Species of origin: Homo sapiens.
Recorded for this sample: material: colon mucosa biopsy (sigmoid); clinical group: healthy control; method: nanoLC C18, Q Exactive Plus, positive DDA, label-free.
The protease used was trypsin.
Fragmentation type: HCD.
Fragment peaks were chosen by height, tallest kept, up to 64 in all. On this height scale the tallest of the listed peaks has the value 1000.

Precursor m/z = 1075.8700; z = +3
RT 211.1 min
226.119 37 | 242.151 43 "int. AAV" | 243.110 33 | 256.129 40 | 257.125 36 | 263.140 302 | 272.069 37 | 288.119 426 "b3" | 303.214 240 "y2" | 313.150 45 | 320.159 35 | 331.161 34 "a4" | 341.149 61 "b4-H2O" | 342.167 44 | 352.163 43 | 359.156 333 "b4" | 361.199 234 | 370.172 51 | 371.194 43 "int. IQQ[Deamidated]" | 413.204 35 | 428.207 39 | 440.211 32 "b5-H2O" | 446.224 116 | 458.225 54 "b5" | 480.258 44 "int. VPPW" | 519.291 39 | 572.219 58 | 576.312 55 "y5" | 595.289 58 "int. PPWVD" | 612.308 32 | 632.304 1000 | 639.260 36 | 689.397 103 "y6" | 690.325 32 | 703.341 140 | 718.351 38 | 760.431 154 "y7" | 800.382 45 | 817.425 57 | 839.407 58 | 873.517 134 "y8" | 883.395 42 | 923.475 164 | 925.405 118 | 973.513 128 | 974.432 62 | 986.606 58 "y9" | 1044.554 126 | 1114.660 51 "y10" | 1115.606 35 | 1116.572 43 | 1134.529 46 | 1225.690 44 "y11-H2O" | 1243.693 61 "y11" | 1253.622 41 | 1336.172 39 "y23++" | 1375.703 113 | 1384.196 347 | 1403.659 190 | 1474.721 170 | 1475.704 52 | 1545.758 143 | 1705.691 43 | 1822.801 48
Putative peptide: SEAAVPPWVDTNDEETIQQ[Deamidated]QILALSADKR
Confidence: 0.55
Runners-up: SEAAVPPWVDTNDEETIQQQILALSADKR isolated at M+1 (0.15); SEAAVPPWVDTN[Deamidated]DEETIQQQILALSADKR (0.10); SEAAVPPWVDTNDEETIQ[Deamidated]QQILALSADKR (0.05)
Protein: Synapse-associated protein 1 (SYAP1, Q96A49); Location: 120-148; Taxon: Homo sapiens; Observed mass: 3224.588 Da